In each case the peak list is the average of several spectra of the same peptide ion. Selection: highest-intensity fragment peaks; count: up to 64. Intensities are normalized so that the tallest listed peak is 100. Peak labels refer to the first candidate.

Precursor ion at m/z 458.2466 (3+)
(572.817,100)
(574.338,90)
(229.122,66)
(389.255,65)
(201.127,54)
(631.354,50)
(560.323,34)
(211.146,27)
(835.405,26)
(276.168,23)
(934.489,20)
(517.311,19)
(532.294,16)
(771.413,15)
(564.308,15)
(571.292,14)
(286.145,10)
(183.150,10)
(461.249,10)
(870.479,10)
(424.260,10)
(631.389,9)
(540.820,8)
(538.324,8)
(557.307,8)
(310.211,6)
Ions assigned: 183.15: int(PL-CO); 201.13: a2; 211.15: int(PL); 229.12: b2; 276.17: y2; 310.21: int(PLV); 389.26: y3; 424.26: int(PLVN); 517.31: y4; 538.32: b5; 540.82: y10-CH4SO^2+; 557.31: y5-NH3; 564.31: y10-NH3^2+; 571.29: int(PLVNM(+15.99)); 572.82: y10^2+; 574.34: y5; 771.41: y7-CH4SO; 835.41: y7; 870.48: y8-CH4SO; 934.49: y8
What it could be: {"VEPLVNM(+15.99)GQITR": "secure, 99%"}
Modifications: oxidation on M7 | Formula: C58H101N17O19S | Theoretical neutral mass: 1371.7180 Da | Intensity explained: 82% | Backbone bonds with an ion: 7 of 11

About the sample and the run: Sampled organism(s): Zea mays. Fragmentation was done with CID.